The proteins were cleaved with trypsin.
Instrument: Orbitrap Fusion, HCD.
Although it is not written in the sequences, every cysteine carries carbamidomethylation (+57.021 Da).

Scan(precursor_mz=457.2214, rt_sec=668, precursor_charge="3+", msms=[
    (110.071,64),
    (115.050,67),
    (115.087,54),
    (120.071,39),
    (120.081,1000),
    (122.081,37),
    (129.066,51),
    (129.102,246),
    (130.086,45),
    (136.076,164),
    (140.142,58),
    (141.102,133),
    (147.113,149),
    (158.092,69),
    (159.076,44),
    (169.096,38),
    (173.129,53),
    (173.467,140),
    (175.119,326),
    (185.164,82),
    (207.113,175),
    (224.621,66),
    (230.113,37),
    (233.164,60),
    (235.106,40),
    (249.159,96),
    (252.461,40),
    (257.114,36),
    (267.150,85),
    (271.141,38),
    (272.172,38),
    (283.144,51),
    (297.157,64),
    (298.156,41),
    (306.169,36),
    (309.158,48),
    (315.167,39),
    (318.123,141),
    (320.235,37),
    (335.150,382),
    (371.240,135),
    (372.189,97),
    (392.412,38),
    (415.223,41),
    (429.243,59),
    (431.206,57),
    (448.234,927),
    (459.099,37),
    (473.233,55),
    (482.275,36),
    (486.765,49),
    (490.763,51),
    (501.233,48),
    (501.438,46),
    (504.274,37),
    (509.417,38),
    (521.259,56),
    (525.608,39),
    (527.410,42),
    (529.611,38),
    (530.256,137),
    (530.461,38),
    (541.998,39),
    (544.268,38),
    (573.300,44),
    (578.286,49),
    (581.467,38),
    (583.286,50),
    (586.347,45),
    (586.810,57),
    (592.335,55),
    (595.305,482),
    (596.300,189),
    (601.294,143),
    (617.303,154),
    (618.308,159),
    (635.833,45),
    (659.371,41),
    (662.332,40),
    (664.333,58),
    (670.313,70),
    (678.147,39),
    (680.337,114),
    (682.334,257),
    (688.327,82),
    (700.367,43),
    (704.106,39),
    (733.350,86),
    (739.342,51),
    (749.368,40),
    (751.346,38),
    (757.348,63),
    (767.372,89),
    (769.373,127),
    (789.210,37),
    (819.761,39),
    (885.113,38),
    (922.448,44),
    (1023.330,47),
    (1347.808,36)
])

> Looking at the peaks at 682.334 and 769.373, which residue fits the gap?
Observed 87.039, residue mass 87.032, matched to serine (S).

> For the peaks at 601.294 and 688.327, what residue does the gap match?
The step is 87.033; serine (S) has residue mass 87.032 and matches it.

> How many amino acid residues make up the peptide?
Its length is 11 residues.

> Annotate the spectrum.
y1 +R at 175.119 | y2 +C at 335.150 | y3 +L at 448.234 | y3++ at 224.621 | y4 +F at 595.305 | y4++ at 298.156 | y5 +S at 682.334 | y6 +S at 769.373 | b2 +K[+114.0429]E at 372.189 | b3 +T at 473.233 | b4 +G at 530.256 | b5 +A at 601.294 | b6 +S at 688.327 | y1-NH3 at 158.092 | y2-NH3 at 318.123 | y3-NH3 at 431.206 | y5-H2O at 664.333 | b5-H2O at 583.286 | b6-H2O at 670.313 | b7-H2O at 757.348 | a5 at 573.300 | int GA at 129.066 | int TG at 159.076 | int SF-CO at 207.113 | int TGA at 230.113 | int SF at 235.106 | F immonium at 120.081

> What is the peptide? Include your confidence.
K[+114.0429]ETGASSFLCR [confident, 99%]

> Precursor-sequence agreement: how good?
Taking 457.2225 as the calculated m/z, the error equals -2.4 ppm.